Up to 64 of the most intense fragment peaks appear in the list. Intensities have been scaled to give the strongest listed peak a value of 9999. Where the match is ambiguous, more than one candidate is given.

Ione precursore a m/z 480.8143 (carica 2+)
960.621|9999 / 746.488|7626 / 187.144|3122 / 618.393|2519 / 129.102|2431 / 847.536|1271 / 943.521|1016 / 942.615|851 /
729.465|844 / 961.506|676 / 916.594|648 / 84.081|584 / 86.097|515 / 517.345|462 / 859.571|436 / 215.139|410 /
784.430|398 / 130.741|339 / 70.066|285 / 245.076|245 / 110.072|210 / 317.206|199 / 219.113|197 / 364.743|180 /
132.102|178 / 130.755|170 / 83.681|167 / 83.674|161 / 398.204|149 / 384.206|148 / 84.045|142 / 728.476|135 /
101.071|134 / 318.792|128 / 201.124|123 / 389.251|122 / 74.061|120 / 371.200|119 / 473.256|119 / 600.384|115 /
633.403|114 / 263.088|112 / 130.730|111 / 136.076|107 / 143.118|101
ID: TIKTKRTI 99%
Chemical formula: C42H81N13O12 | Calculated monoisotopic mass: 959.6128 Da | Matched intensity: 72% | Precursor neutral mass: 959.614 Da | Residues whose order the peaks leave open: none
Marked peaks: a1 (74.061) | imm. K-NH3 (84.081) | imm. L/I (86.097) | y1 (132.102) | a2 (187.144) | b2 (215.139) | b6^2 (364.743) | y3 (389.251) | y4 (517.345) | y5-H2O (600.384) | y5 (618.393) | b6 (728.476) | y6-NH3 (729.465) | y6 (746.488) | y7 (859.571) | prec (960.621)

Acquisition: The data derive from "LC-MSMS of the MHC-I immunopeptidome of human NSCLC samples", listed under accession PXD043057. Sample: Homo sapiens. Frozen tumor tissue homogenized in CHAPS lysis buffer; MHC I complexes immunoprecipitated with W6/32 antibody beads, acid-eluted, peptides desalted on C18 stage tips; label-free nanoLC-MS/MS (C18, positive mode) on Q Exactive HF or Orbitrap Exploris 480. Sample details: material: lung tumor tissue; clinical group: non-small cell lung carcinoma; extract: MHC class I immunoprecipitation (W6/32), eluted peptides. The analysis was done without digesting the sample with a protease.